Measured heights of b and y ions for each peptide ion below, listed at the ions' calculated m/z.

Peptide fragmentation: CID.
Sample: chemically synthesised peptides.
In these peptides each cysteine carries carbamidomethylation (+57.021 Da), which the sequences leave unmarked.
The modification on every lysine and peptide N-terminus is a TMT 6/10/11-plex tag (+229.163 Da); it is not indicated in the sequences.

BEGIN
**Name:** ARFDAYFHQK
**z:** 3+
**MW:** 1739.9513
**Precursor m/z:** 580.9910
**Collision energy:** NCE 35
mz  rel_int  Ion
188.642  1  y1++
229.158  5  b2++
301.207  1  b1
302.692  3  b3++
321.200  36  y3++
360.206  100  b4++
376.276  61  y1
394.734  16  y4++
395.724  12  b5++
457.308  3  b2
476.266  7  y5++
477.256  27  b6++
504.334  98  y2
511.785  34  y6++
550.790  66  b7++
569.298  24  y7++
604.377  4  b3
619.319  86  b8++
641.393  38  y3
642.832  17  y8++
683.349  35  b9++
719.404  39  b4
720.883  18  y9++
788.462  10  y4
790.441  6  b5
951.525  5  y5
953.504  17  b6
1022.562  24  y6
1100.573  29  b7
1237.632  2  b8
END

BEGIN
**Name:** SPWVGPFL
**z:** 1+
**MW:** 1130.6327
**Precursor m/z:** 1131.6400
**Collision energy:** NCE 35
mz  rel_int  Ion
317.202  3  b1
376.223  4  y3
414.255  1  b2
433.245  5  y4
532.313  9  y5
600.334  50  b3
699.403  100  b4
718.392  1  y6
756.424  52  b5
815.445  62  y7
853.477  3  b6
1000.545  27  b7
END

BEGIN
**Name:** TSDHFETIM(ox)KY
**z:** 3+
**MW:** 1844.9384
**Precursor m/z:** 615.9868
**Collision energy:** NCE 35
mz  rel_int  Ion
335.672  27  b4++
343.691  1  y3++
400.233  5  y4++
409.206  22  b5++
450.757  3  y5++
473.727  71  b6++
515.278  100  y6++
524.251  55  b7++
533.277  19  b3
539.339  27  y2
580.793  11  b8++
588.812  34  y7++
654.311  32  b9++
657.342  4  y8++
670.336  29  b4
686.374  59  y3
799.459  16  y4
817.404  4  b5
900.506  23  y5
946.447  5  b6
1029.549  11  y6
END

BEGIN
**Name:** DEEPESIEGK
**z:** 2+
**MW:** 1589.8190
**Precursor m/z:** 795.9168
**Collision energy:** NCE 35
mz  rel_int  Ion
345.197  26  b1
376.276  6  y1
433.297  40  y2
446.253  13  y6++
474.240  38  b2
562.340  22  y3
603.282  84  b3
675.424  9  y4
700.335  3  b4
762.456  28  y5
829.378  20  b5
891.498  4  y6
916.410  10  b6
988.551  100  y7
1029.494  10  b7
1117.594  19  y8
1158.536  29  b8
1215.558  4  b9
1246.636  14  y9
END

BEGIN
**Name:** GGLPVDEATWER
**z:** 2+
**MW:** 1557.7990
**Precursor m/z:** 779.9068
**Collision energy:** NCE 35
mz  rel_int  Ion
287.192  9  b1
304.162  1  y2
344.213  27  b2
457.297  59  b3
490.241  4  y3
554.350  3  b4
591.289  4  y4
653.418  15  b5
662.326  40  y5
768.445  72  b6
791.368  100  y6
897.488  28  b7
906.395  9  y7
968.525  13  b8
1005.464  3  y8
1069.573  15  b9
1102.516  79  y9
1215.600  4  y10
1255.652  4  b10
1272.622  5  y11
1384.695  18  b11
END

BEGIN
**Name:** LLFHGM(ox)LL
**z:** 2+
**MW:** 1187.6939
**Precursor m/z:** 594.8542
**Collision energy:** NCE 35
mz  rel_int  Ion
245.186  1  y2
343.254  3  b1
370.736  3  b4++
392.221  1  y3
399.247  13  b5++
449.243  2  y4
456.338  6  b2
472.765  100  b6++
529.307  53  b7++
586.302  17  y5
603.407  8  b3
733.370  2  y6
740.466  19  b4
797.487  5  b5
846.454  2  y7
END

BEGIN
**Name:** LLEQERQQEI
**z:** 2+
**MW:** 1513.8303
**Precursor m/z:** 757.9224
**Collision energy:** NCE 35
mz  rel_int  Ion
343.254  19  b1
456.338  19  b2
499.795  16  b6++
563.825  10  b7++
585.381  33  b3
586.799  10  y9++
627.854  29  b8++
673.363  27  y5
692.375  100  b9++
713.440  21  b4
802.405  8  y6
842.482  33  b5
930.464  29  y7
998.583  10  b6
1059.506  25  y8
1126.642  3  b7
1172.591  38  y9
1254.700  2  b8
END

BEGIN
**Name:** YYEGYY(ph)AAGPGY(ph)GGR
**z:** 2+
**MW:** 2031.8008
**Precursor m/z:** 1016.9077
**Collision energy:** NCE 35
mz  rel_int  Ion
289.162  3  y3
393.234  23  b1
532.192  7  y4
556.297  30  b2
589.213  7  y5
646.231  3  y11++
685.339  91  b3
686.266  68  y6
739.263  2  y13++
742.361  18  b4
743.287  80  y7
814.324  35  y8
820.795  2  y14++
885.361  36  y9
905.424  33  b5
1128.391  20  y10
1148.454  38  b6
1219.491  35  b7
1290.528  70  b8
1291.454  39  y11
1347.550  41  b9
1348.476  100  y12
1444.602  3  b10
1477.519  3  y13
1501.624  5  b11
1640.582  17  y14
1744.653  6  b12
1801.675  2  b13
1858.696  3  b14
END